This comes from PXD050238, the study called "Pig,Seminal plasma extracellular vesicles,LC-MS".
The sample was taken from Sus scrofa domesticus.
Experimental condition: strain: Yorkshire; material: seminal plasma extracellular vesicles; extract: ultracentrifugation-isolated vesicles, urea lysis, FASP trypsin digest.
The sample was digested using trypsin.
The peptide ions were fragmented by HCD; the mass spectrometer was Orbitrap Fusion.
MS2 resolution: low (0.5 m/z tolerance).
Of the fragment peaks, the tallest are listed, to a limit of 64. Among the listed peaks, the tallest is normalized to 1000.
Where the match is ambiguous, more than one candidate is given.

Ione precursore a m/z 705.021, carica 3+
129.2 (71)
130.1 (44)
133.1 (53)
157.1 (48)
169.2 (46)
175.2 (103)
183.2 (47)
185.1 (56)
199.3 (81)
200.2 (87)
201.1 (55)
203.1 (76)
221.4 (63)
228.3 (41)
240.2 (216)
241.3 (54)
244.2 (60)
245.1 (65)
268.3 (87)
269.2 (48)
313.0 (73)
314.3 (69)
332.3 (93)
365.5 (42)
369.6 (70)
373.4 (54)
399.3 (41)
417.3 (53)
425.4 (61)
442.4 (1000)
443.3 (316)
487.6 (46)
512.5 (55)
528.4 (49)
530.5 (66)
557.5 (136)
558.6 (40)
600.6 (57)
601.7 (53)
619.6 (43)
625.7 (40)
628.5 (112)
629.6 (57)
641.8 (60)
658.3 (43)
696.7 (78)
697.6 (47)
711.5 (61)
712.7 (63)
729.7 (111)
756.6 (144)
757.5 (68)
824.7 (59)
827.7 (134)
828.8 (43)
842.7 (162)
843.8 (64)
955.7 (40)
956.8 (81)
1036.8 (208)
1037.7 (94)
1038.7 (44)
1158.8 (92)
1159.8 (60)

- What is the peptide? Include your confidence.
  IAQSEAELISDEAQADPGLR
Conf.: 0.99

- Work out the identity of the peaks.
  [(175.2, "y1"), (442.4, "y4"), (443.3, "y4+i"), (512.5, "b5-NH3"), (557.5, "y5"), (558.6, "y5+i"), (600.6, "b6"), (628.5, "y6"), (629.6, "y6+i"), (711.5, "b7-H2O"), (729.7, "b7"), (756.6, "y7"), (757.5, "y7+i"), (824.7, "b8-H2O"), (827.7, "y8 or b16-H2O²⁺"), (842.7, "b8"), (843.8, "b8+i"), (955.7, "b9"), (956.8, "y9 or y18-NH3²⁺"), (1158.8, "y11"), (1159.8, "y11+i")]

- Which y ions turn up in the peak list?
  y1, y4, y5, y6, y7 and y11.

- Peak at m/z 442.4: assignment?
  Ion: y4. m/z: 442.4. Corresponds to the last 4 residues (PGLR), charge 1+.

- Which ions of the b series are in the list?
  b6, b7, b8 and b9.